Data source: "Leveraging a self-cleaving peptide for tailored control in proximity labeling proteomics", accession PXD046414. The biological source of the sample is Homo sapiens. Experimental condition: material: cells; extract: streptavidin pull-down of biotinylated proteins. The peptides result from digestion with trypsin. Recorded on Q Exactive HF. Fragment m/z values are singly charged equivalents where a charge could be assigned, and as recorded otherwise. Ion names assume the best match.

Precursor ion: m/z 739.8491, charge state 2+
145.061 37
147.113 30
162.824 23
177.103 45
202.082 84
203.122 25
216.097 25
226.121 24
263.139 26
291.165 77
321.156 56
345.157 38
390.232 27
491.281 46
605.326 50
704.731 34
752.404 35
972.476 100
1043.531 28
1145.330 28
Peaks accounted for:
147.113,y1
291.165,y3
390.232,y4
491.281,y5
605.326,y6
752.404,y7
972.476,y9
1043.531,y10
145.061,b2
202.082,b3
216.097,int. NT
Leading candidate: SGGFSAGYFNTVGSK
Estimated probability: 0.99
Chemical formula: C66H95N17O22
Protein's organism: Homo sapiens
Peptide ends: one end was not made by the enzyme
Residues the ladder does not order: S1-G2, F4-S5, G7-Y8, G13-S14